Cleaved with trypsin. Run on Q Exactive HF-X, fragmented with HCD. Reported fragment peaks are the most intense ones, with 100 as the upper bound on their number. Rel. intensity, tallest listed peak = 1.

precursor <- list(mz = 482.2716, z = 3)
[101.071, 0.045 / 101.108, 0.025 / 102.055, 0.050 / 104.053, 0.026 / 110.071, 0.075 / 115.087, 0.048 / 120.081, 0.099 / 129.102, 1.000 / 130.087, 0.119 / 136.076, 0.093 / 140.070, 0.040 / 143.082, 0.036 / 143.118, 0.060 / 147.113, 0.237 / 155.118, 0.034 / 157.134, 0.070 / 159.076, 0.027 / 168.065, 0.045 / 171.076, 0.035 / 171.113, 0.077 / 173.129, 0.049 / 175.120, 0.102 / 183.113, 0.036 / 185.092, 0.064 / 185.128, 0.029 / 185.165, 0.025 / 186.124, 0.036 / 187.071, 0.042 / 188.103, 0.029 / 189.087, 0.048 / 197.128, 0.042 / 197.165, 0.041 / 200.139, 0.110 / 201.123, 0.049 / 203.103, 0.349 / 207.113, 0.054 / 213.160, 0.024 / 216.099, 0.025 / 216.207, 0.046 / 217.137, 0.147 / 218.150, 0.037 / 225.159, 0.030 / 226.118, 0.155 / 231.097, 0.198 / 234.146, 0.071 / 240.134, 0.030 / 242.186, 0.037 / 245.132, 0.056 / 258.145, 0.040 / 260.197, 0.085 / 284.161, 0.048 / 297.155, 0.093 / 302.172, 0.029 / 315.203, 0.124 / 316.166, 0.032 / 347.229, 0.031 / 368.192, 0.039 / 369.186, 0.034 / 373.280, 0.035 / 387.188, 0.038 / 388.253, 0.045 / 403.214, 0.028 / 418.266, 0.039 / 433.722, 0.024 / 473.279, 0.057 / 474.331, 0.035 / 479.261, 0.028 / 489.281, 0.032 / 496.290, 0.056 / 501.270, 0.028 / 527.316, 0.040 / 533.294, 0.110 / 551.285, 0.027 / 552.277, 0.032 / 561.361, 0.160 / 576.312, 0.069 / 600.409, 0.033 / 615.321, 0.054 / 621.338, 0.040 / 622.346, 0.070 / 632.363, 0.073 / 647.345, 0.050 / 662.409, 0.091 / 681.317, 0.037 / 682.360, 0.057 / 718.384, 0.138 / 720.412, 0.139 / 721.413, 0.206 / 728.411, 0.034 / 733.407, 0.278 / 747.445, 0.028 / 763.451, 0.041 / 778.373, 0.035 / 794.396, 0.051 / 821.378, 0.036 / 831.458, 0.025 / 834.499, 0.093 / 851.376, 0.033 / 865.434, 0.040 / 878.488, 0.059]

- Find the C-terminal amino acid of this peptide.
  K, that is, lysine.

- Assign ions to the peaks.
  m/z 129.102: y1-H2O
m/z 147.113: y1
m/z 561.361: y5
m/z 130.087: y1-NH3
m/z 200.139: b2
m/z 662.409: y6
m/z 260.197: y2
m/z 878.488: y8
m/z 682.360: b7
m/z 496.290: b5
m/z 284.161: b6^2
m/z 101.071: immonium Q
m/z 763.451: y7
m/z 242.186: y2-H2O
m/z 183.113: b2-NH3
m/z 474.331: y4
m/z 373.280: y3
m/z 240.134: b5-NH3^2
m/z 479.261: b5-NH3
m/z 101.108: immonium K
m/z 433.722: b9-H2O^2

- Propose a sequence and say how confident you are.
  AKPQAADTTSTILK
Chance of being right: 0.99

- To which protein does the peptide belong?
  Uncharacterized protein (Esi_0000_0020, D8LAT7), residues 9 to 22.

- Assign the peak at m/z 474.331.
  The peak at m/z 474.331 is the ion y4, which here means the last 4 residues (TILK), charge 1+.

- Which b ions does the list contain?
  b2, b5, b6 and b7.

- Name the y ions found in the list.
  y1, y2, y3, y4, y5, y6, y7 and y8.